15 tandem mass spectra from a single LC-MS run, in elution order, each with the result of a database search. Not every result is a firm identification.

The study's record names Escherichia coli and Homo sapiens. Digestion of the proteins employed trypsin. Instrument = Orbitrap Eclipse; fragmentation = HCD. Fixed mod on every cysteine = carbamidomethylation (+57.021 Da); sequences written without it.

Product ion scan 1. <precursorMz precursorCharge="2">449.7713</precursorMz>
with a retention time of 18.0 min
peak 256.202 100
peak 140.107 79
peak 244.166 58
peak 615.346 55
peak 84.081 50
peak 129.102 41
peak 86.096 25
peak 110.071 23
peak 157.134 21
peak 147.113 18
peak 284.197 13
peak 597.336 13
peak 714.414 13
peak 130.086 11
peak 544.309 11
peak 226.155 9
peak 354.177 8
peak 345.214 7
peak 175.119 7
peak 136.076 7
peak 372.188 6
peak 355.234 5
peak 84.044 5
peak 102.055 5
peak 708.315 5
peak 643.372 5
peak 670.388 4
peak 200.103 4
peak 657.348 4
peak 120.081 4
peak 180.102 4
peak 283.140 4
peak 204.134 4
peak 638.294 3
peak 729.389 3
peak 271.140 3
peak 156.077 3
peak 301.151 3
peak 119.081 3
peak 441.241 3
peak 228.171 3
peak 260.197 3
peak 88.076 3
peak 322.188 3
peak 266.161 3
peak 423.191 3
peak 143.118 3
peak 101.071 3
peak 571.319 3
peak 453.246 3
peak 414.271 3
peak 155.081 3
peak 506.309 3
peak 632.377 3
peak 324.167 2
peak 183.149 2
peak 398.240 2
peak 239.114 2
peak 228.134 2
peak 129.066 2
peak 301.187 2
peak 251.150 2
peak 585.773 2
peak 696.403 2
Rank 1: K(prop)VAGAATPK
Assignment confidence: 90%
Identified fragments: 147.113 [y1], 244.166 [y2], 345.214 [y3], 544.309 [y6], 615.346 [y7], 714.414 [y8], 284.197 [b2], 355.234 [b3], 129.102 [y1-H2O], 130.086 [y1-NH3], 226.155 [y2-H2O], 398.240 [y4-H2O], 597.336 [y7-H2O], 696.403 [y8-H2O], 157.134 [a1], 256.202 [a2], 101.071 [int. AG-CO], 129.066 [int. AG], 200.103 [int. AGA], 228.134 [int. VAG], 271.140 [int. AGAA], 301.151 [int. GAAT], 84.081 [imm. K-NH3]

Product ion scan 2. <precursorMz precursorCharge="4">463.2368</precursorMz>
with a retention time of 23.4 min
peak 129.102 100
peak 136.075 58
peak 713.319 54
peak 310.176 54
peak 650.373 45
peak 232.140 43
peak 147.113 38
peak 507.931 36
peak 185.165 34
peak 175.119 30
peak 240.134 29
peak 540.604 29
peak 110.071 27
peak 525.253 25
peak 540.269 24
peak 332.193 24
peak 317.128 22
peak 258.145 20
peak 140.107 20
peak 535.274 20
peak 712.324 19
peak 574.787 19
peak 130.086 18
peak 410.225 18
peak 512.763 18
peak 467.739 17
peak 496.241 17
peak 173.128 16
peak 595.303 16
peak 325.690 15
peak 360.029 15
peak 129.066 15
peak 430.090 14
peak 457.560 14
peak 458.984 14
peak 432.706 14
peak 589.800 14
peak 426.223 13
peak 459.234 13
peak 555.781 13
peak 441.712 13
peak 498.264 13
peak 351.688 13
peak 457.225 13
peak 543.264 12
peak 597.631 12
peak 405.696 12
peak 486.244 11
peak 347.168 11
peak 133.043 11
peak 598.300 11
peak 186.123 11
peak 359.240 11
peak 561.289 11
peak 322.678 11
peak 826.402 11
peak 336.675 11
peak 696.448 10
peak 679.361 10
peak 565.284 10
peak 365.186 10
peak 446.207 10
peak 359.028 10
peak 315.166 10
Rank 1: HGVSHK(prop)VDDSSGSIGRR
Assignment confidence: 35%
Close rivals: something else (prob. 65%)
Identified fragments: 175.119 [y1], 130.086 [y3+++], 410.225 [y8++], 467.739 [y9++], 525.253 [y10++], 574.787 [y11++], 351.688 [b6++], 458.984 [parent-NH3++++], 110.071 [imm. H], 459.234 [parent-NH3++++ M+1]

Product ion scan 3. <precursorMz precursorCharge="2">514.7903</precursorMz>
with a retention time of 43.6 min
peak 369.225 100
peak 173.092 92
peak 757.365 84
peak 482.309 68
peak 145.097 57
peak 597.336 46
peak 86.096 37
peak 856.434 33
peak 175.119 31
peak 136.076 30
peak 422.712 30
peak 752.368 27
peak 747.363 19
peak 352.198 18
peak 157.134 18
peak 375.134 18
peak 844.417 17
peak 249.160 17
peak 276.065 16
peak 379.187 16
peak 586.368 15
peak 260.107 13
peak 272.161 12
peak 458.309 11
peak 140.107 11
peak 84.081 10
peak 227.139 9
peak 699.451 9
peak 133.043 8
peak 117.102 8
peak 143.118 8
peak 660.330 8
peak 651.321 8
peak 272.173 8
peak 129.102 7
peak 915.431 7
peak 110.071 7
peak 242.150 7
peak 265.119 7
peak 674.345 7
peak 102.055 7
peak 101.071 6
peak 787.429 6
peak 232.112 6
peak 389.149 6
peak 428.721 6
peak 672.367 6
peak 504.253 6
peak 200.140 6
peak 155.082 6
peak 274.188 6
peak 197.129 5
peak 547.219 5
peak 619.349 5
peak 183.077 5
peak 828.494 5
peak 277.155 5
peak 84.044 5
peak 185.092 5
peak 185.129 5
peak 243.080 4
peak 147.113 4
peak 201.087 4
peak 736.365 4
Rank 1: EAELQK(prop)VR
Assignment confidence: 75%
Close rivals: something else (prob. 25%)
Identified fragments: 175.119 [y1], 274.188 [y2], 458.309 [y3], 586.368 [y4], 699.451 [y5], 828.494 [y6], 201.087 [b2], 183.077 [b2-H2O], 102.055 [a1], 173.092 [a2], 84.044 [imm. E-H2O], 86.096 [imm. L/I], 101.071 [imm. Q]

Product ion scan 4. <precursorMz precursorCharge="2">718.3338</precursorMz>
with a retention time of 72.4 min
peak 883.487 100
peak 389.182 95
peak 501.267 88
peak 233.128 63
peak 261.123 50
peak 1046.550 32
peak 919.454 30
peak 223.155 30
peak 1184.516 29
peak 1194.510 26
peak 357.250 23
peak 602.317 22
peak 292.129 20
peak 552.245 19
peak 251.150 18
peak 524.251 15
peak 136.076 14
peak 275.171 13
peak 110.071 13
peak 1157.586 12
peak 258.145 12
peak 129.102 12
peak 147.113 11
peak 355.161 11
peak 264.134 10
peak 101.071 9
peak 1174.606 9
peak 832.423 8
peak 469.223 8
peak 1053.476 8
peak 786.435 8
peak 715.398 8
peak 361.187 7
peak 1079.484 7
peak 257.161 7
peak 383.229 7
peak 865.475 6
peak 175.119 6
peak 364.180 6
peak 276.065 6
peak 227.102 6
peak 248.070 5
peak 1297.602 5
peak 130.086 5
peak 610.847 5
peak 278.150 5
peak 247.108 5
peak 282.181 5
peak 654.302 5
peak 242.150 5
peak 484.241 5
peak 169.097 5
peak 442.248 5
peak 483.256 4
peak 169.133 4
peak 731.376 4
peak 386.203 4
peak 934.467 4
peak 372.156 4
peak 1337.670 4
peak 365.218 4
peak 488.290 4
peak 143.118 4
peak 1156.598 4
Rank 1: AGLN(deam)CSTENMPIK
Assignment confidence: 90%
Identified fragments: 147.113 [y1], 357.250 [y3], 488.290 [y4], 731.376 [y6], 832.423 [y7], 919.454 [y8], 1079.484 [y9], 1194.510 [y10], 654.302 [y11++], 242.150 [b3], 129.102 [y1-H2O], 130.086 [y1-NH3], 101.071 [a2]

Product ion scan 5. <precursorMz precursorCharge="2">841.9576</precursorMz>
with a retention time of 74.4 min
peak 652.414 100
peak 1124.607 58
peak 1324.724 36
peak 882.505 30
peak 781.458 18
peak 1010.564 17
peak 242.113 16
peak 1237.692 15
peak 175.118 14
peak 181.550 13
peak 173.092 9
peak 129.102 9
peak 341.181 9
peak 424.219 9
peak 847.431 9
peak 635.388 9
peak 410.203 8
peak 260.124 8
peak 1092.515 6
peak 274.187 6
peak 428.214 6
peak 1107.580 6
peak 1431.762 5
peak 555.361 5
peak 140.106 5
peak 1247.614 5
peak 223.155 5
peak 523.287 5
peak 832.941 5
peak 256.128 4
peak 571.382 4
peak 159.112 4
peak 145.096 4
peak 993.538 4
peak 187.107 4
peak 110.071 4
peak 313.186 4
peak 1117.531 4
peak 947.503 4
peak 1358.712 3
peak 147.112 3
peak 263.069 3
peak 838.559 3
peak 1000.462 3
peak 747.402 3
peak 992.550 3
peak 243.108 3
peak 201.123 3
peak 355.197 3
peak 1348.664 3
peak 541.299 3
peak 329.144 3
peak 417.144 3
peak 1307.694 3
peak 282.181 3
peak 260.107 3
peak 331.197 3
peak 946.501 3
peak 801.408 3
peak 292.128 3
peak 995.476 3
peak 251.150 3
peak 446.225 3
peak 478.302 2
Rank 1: TASVSINQTEPPK(prop)VR
Assignment confidence: 90%
Identified fragments: 175.118 [y1], 274.187 [y2], 555.361 [y4], 652.414 [y5], 781.458 [y6], 882.505 [y7], 1010.564 [y8], 1124.607 [y9], 1237.692 [y10], 1324.724 [y11], 173.092 [b2], 260.124 [b3], 446.225 [b5], 801.408 [b8], 635.388 [y5-NH3], 992.550 [y8-H2O], 993.538 [y8-NH3], 1107.580 [y9-NH3], 1307.694 [y11-NH3], 747.402 [y13-NH3++], 242.113 [b3-H2O], 341.181 [b4-H2O], 428.214 [b5-H2O], 541.299 [b6-H2O], 145.096 [a2], 159.112 [int. SV-CO], 187.107 [int. SV], 201.123 [int. SI], 243.108 [int. NQ], 282.181 [int. PK(prop)], 478.302 [int. PPK(prop)V]

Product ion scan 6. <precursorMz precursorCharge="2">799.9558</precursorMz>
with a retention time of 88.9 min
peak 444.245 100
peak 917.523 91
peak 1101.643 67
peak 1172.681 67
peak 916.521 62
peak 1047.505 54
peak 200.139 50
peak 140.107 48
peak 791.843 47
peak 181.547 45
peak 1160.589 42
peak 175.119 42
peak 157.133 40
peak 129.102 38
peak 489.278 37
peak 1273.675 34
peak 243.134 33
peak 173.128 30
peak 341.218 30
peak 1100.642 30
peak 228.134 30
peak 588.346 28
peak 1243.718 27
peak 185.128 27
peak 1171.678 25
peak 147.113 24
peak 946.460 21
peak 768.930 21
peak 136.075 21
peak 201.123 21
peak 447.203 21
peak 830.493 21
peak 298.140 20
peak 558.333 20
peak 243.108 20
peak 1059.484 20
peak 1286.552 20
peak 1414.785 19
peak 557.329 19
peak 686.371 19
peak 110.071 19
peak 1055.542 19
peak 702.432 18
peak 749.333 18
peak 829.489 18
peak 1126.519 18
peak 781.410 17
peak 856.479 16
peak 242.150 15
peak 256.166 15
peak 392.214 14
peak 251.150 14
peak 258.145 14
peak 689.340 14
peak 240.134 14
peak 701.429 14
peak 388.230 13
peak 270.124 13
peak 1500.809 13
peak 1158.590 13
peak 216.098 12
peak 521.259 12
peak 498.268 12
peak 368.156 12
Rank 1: AIGNAAK(prop)SQIVTNVR as its M+1 isotope
Assignment confidence: 90%
Identified fragments: 175.119 [y1], 388.230 [y3], 489.278 [y4], 588.346 [y5], 701.429 [y6], 829.489 [y7], 916.521 [y8], 1100.642 [y9], 1171.678 [y10], 185.128 [b2], 242.150 [b3], 498.268 [b6], 157.133 [a2], 243.108 [int. GNA], 341.218 [int. QIV], 702.432 [y6 M+1], 830.493 [y7 M+1], 917.523 [y8 M+1], 1101.643 [y9 M+1], 1172.681 [y10 M+1]

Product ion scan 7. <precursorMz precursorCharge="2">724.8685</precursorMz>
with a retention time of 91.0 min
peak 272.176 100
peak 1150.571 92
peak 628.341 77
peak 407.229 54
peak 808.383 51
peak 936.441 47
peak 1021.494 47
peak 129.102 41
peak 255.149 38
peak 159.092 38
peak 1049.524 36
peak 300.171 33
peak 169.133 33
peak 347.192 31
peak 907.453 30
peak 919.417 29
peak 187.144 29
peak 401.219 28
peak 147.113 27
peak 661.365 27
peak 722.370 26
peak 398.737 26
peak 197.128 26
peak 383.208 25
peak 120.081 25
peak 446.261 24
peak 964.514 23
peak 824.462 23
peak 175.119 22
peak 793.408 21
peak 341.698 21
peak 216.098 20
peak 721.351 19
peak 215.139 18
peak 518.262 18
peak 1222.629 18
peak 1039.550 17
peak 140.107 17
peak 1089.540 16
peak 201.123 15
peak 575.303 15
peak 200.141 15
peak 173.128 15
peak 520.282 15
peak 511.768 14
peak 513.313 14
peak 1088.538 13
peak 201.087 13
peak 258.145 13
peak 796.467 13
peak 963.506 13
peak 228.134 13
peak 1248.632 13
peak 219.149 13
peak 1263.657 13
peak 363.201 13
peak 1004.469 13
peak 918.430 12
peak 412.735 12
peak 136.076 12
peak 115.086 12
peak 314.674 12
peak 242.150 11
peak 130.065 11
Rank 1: VTNLNNAFEVAEK
Assignment confidence: 90%
Identified fragments: 147.113 [y1], 347.192 [y3], 446.261 [y4], 575.303 [y5], 722.370 [y6], 793.408 [y7], 907.453 [y8], 1021.494 [y9], 1248.632 [y11], 201.123 [b2], 129.102 [y1-H2O], 258.145 [y2-H2O], 1004.469 [y9-NH3], 173.128 [a2], 120.081 [imm. F]

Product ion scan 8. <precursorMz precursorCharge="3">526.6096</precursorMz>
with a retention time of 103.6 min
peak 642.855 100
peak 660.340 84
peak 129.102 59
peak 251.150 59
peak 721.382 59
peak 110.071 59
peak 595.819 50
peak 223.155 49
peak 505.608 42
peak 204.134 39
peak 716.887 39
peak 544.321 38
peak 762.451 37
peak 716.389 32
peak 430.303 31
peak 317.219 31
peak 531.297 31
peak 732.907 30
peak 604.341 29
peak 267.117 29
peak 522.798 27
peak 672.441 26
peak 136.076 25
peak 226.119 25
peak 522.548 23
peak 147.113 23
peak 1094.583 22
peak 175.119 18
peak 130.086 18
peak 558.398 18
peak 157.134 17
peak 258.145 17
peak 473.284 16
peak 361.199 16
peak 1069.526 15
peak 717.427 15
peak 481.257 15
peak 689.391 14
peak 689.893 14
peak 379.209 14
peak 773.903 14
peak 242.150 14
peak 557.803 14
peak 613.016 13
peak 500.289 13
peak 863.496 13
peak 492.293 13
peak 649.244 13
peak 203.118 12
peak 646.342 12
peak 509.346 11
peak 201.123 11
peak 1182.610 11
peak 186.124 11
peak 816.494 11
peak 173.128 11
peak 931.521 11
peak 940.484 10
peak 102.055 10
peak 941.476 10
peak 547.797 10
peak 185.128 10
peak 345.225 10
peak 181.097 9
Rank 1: CCSGAIIVLTK(prop)SGR
Assignment confidence: 35%
Close rivals: ALGVSNFSHFQIEK as its M+1 isotope (prob. 5%); something else (prob. 60%)
Identified fragments for the leading candidate: 175.119 [y1], 604.341 [y5], 717.427 [y6], 816.494 [y7], 649.244 [b6]

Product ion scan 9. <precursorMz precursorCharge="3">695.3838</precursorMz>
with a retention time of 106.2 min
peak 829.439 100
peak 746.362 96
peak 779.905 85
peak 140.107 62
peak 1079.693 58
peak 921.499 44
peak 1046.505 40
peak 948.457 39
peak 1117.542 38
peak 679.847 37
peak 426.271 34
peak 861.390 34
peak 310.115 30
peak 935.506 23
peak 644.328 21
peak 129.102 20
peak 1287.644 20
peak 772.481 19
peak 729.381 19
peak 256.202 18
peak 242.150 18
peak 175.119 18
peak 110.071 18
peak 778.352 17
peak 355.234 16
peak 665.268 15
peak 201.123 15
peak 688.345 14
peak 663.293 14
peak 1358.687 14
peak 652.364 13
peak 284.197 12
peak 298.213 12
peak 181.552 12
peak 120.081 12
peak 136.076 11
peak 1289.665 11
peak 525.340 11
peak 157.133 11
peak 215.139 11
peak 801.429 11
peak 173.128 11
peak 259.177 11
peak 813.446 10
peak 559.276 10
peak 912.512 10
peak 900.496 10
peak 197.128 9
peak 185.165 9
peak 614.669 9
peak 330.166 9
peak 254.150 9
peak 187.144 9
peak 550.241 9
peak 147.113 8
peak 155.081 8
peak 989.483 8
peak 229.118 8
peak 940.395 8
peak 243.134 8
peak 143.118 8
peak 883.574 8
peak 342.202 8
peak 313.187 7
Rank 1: AGIK(prop)VTVAGLAGKDPVQCSR as its M+1 isotope
Assignment confidence: 90%
Identified fragments: 175.119 [y1], 550.241 [y4], 746.362 [y6], 861.390 [y7], 989.483 [y8], 1046.505 [y9], 1117.542 [y10], 559.276 [y10++], 1287.644 [y12], 644.328 [y12++], 1358.687 [y13], 679.847 [y13++], 729.381 [y14++], 779.905 [y15++], 829.439 [y16++], 921.499 [y17++], 614.669 [y17+++], 652.364 [y18+++], 242.150 [b3], 426.271 [b4], 525.340 [b5], 173.128 [int. VT-CO], 197.128 [int. PV], 201.123 [int. VT], 256.202 [int. K(prop)V-CO], 284.197 [int. K(prop)V], 298.213 [int. IK(prop)], 313.187 [int. AGLA], 355.234 [int. GIK(prop)]

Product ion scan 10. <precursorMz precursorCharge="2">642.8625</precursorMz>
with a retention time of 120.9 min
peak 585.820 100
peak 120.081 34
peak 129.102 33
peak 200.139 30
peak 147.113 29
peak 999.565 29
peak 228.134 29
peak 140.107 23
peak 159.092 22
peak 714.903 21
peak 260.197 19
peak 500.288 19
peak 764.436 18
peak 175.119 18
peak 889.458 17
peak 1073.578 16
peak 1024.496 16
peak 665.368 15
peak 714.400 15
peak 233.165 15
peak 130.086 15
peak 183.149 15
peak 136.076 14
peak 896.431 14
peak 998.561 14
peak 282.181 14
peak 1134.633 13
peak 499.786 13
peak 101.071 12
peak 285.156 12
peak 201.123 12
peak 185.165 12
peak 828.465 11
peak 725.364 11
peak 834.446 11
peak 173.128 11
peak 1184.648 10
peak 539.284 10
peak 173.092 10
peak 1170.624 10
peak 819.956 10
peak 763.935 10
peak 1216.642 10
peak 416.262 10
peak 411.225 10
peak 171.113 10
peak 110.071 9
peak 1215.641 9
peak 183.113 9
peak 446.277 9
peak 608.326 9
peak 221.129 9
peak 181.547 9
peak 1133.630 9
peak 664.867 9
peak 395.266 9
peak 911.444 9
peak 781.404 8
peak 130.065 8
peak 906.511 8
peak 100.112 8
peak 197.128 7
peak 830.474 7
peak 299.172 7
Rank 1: IPK(prop)EQWWLK as its M+1 isotope
Assignment confidence: 90%
Identified fragments: 147.113 [y1], 260.197 [y2], 446.277 [y3], 889.458 [y6], 1073.578 [y7], 1170.624 [y8], 585.820 [y8++], 395.266 [b3], 129.102 [y1-H2O], 130.086 [y1-NH3], 183.149 [a2], 411.225 [int. PK(prop)E], 539.284 [int. PK(prop)EQ], 725.364 [int. PK(prop)EQW], 911.444 [int. PK(prop)EQWW], 101.071 [imm. Q], 159.092 [imm. W]

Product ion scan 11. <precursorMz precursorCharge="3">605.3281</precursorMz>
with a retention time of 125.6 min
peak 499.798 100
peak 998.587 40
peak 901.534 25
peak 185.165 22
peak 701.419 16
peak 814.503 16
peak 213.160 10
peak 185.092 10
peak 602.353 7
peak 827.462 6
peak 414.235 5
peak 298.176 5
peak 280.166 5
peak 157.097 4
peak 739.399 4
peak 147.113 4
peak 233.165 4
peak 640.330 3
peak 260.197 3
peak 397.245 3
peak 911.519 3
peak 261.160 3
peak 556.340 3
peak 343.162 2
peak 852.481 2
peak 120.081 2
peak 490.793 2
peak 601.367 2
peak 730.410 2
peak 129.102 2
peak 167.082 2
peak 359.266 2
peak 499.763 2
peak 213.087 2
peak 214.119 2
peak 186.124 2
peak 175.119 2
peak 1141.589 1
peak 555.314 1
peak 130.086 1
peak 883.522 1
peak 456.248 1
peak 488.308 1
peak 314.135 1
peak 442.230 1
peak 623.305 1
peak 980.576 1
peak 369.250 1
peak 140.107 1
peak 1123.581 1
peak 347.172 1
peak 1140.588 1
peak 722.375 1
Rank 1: IFVGGLSPDTPEEK(prop)IR
Assignment confidence: 40%
Close rivals: something else (prob. 60%)
Identified fragments: 175.119 [y1], 601.367 [y4], 730.410 [y5], 827.462 [y6], 414.235 [y6++], 1140.588 [y9], 261.160 [b2], 456.248 [y7-NH3++], 233.165 [a2], 120.081 [imm. F]

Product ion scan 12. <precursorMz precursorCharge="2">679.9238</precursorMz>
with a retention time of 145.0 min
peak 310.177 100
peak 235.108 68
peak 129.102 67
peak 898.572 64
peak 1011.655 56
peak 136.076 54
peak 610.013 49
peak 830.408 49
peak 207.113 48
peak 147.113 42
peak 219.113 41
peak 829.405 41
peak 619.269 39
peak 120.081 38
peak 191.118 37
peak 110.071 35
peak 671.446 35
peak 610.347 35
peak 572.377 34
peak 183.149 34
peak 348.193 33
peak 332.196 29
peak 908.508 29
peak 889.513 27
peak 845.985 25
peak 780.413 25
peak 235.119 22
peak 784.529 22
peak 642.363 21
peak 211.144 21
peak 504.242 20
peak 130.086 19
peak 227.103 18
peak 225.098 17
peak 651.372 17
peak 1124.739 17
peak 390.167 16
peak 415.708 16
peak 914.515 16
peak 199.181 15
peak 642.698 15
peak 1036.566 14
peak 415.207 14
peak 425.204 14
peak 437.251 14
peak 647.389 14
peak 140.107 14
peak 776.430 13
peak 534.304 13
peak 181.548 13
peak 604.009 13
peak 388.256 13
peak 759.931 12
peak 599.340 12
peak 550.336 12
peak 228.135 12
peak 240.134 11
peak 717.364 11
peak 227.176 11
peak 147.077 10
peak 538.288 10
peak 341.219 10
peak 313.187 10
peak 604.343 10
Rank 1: AYILNLVK(prop)QIK
Assignment confidence: 90%
Identified fragments: 147.113 [y1], 388.256 [y3], 572.377 [y4], 671.446 [y5], 784.529 [y6], 898.572 [y7], 1011.655 [y8], 1124.739 [y9], 235.108 [b2], 348.193 [b3], 129.102 [y1-H2O], 130.086 [y1-NH3], 207.113 [a2], 341.219 [int. ILN], 136.076 [imm. Y]

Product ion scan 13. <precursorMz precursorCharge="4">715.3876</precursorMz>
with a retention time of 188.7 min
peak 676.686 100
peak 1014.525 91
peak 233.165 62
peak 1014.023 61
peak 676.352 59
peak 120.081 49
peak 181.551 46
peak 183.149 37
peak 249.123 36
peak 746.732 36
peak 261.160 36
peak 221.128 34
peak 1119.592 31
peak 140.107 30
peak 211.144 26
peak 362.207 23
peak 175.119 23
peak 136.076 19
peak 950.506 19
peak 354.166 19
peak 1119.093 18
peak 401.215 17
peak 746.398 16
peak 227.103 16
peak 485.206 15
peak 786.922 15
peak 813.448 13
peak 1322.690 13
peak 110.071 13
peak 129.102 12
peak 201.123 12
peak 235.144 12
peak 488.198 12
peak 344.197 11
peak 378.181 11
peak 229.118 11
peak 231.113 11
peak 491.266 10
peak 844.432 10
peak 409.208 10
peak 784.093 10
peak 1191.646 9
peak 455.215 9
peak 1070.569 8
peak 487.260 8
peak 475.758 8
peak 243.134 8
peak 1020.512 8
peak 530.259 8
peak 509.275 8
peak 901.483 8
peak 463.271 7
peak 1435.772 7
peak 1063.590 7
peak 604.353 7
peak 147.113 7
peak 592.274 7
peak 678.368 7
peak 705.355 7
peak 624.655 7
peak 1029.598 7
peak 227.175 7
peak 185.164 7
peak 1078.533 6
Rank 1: LFTFLPLPEIDHIMQLHVK(prop)EPER
Assignment confidence: 85%
Close rivals: something else (prob. 15%)
Identified fragments: 175.119 [y1], 401.215 [y3], 530.259 [y4], 813.448 [y6], 950.506 [y7], 475.758 [y7++], 1063.590 [y8], 1191.646 [y9], 1322.690 [y10], 1435.772 [y11], 786.922 [y12++], 844.432 [y13++], 1014.023 [y16++], 676.352 [y16+++], 1070.569 [y17++], 1119.093 [y18++], 746.398 [y18+++], 784.093 [y19+++], 261.160 [b2], 362.207 [b3], 509.275 [b4], 344.197 [b3-H2O], 491.266 [b4-H2O], 604.353 [b5-H2O], 233.165 [a2], 183.149 [int. LP-CO], 201.123 [int. ID-CO], 211.144 [int. LP], 221.128 [int. FT-CO], 227.103 [int. PE], 229.118 [int. ID], 231.113 [int. FT-H2O], 243.134 [int. EI], 249.123 [int. FT], 455.215 [int. PEID], 592.274 [int. PEIDH], 705.355 [int. PEIDHI], 110.071 [imm. H], 120.081 [imm. F], 676.686 [y16+++ M+1], 746.732 [y18+++ M+1], 1014.525 [y16++ M+1], 1119.592 [y18++ M+1]

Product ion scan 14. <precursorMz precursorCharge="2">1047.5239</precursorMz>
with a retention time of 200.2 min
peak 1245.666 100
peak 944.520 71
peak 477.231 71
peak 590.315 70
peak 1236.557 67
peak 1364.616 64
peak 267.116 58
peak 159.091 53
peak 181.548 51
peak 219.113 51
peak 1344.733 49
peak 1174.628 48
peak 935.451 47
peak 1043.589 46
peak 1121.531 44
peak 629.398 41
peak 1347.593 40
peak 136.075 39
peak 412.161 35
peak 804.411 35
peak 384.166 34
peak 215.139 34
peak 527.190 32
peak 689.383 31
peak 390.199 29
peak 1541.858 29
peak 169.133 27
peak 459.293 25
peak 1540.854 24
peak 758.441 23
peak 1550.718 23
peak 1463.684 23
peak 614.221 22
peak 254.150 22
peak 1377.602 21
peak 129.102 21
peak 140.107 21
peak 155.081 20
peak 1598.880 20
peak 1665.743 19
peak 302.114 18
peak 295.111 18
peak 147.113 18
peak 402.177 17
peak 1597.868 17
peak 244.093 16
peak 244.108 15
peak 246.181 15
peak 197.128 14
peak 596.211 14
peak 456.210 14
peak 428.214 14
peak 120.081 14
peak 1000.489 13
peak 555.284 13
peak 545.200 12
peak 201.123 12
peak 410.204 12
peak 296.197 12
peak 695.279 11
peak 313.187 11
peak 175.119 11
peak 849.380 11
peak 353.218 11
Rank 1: YMN(deam)SGPVVAMVWEGLNVVK
Assignment confidence: 95%
Identified fragments: 147.113 [y1], 246.181 [y2], 459.293 [y4], 629.398 [y6], 758.441 [y7], 944.520 [y8], 1043.589 [y9], 1174.628 [y10], 1245.666 [y11], 1344.733 [y12], 1540.854 [y14], 1597.868 [y15], 295.111 [b2], 849.380 [b8], 129.102 [y1-H2O], 267.116 [a2], 254.150 [int. GPV], 296.197 [int. PVV], 313.187 [int. NVV], 353.218 [int. GPVV], 136.075 [imm. Y], 159.091 [imm. W], 1541.858 [y14 M+1], 1598.880 [y15 M+1]

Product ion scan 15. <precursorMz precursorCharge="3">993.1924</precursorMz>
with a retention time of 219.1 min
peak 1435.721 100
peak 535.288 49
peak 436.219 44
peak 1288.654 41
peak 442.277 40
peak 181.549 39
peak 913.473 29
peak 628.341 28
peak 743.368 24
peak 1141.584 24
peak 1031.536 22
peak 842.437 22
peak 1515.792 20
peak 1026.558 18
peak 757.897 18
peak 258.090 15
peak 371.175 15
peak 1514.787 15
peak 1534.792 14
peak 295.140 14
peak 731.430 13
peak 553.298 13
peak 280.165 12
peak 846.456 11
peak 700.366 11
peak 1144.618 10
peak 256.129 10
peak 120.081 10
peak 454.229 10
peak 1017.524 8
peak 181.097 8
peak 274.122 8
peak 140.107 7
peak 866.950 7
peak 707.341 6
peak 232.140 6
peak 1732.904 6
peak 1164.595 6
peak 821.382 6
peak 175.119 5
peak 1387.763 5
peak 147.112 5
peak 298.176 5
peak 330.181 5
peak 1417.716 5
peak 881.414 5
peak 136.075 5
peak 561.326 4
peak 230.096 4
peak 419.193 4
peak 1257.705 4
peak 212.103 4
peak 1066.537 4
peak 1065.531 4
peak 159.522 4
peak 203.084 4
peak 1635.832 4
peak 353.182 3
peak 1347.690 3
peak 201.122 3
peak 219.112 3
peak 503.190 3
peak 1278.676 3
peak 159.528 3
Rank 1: GLYGIK(prop)DDVFLSVPCILGQN(deam)GISDLVK
Assignment confidence: 35%
Close rivals: something else (prob. 65%)
Identified fragments: 147.112 [y1], 561.326 [y5], 731.430 [y7], 846.456 [y8], 1031.536 [y10], 1144.618 [y11], 1257.705 [y12], 1514.787 [y14], 757.897 [y14++], 1017.524 [b9], 1164.595 [b10], 700.366 [y13-H2O++], 842.437 [y16-NH3++], 1347.690 [b12-NH3], 371.175 [int. PCI], 120.081 [imm. F], 136.075 [imm. Y], 1515.792 [y14 M+1]